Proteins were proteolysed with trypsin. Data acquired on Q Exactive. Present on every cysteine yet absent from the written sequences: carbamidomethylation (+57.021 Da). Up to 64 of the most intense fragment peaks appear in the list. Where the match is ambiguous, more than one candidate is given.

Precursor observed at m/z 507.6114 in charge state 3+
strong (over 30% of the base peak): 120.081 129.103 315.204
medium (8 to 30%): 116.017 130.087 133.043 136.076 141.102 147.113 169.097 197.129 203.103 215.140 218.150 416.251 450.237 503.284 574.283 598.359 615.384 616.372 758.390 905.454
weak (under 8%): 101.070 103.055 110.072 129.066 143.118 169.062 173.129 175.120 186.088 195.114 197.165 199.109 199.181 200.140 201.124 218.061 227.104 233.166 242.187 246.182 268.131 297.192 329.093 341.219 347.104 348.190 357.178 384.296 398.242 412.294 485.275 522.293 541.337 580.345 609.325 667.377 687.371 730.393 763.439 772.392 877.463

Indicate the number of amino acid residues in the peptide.
Residues: 14.

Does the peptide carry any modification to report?
No, none to report.

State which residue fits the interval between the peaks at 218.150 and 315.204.
The separation is 97.054, consistent with proline (P) at residue mass 97.053.

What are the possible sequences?
1. KLGIEGCFLSTPAK [0.99]

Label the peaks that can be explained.
147.113 y1 | 218.150 y2 | 315.204 y3 | 416.251 y4 | 503.284 y5 | 616.372 y6 | 763.439 y7 | 242.187 b2 | 412.294 b4 | 541.337 b5 | 598.359 b6 | 758.390 b7 | 905.454 b8 | 129.103 y1-H2O | 130.087 y1-NH3 | 200.140 y2-H2O | 201.124 y2-NH3 | 297.192 y3-H2O | 398.242 y4-H2O | 485.275 y5-H2O | 141.102 b3-H2O++ | 580.345 b6-H2O | 384.296 a4 | 730.393 a7 | 877.463 a8 | 169.097 int(PA) | 199.109 int(TP) | 218.061 int(GC) | 329.093 int(EGC-H2O) | 347.104 int(EGC) | 348.190 int(FLS) | 357.178 int(GIEG) | 120.081 immonium F | 133.043 immonium C(cam)

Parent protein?
Alanine--tRNA ligase (alaS, A0A0B7GYM9, Treponema phagedenis), residues 324 to 337.

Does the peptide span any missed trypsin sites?
Total missed: 1 (after K1).

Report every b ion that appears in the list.
b2, b4, b5, b6, b7 and b8.